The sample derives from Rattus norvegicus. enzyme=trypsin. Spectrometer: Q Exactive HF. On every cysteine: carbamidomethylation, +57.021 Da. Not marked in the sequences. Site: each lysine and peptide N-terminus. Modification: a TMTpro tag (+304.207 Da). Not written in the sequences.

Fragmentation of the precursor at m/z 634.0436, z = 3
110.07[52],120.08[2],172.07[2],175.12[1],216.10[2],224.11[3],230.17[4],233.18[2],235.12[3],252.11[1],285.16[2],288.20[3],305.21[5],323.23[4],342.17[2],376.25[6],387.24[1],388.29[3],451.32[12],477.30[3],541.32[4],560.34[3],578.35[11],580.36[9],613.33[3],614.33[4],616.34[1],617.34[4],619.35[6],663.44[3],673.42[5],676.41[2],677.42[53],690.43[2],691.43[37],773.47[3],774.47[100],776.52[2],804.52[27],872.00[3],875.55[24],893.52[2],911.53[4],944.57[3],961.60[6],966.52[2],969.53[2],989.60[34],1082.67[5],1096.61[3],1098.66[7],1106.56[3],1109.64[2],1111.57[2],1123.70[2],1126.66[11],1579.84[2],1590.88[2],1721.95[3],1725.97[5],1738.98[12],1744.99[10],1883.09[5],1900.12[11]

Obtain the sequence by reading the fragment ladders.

Precursor: m/z 634.0436; charge: 3+; neutral mass: 1899.109 Da.

Starting from water plus a proton (19.018), the y series reads from the C-terminus:
y1 451.32: +432.30 = K(+304.21)
y2 580.36: +129.04 = E
y3 677.42: +97.06 = P
y4 774.47: +97.05 = P
y5 911.53: +137.06 = H
y7 1096.61: +185.08 = a gap consistent with A + N, or G + Q
Gap between the last y ion and the whole peptide (MH+): 803.51 = an unresolved gap

For the b series, read from the N-terminus and start from a proton (1.007):
b1 376.25: +375.24 = A with the terminal +304.21
b2 477.30: +101.05 = T
b3 578.35: +101.05 = T
b4 691.43: +113.08 = L/I
b5 804.52: +113.09 = L/I
b6 875.55: +71.03 = A
b7 989.60: +114.05 = N
b8 1126.66: +137.06 = H

Calculated mass 1899.107 Da; matched peptide ATTLIANHPPEK. Note that the steps do not separate L from I.

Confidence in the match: near certain
Ions assigned:
y4: 774.47
y3: 677.42
immonium H: 110.07
b4: 691.43
b7: 989.60
b5: 804.52
b6: 875.55
y1: 451.32
b3: 578.35
precursor: 1900.12
b8: 1126.66
y2: 580.36
a8: 1098.66
b1: 376.25
a7: 961.60
b4-H2O: 673.42
intact tag: 305.21
y5: 911.53
b2: 477.30
a4: 663.44
internal HP: 235.12
y7: 1096.61
internal NH-CO: 224.11
b3-H2O: 560.34
y5-H2O: 893.52
a5: 776.52
internal NH: 252.11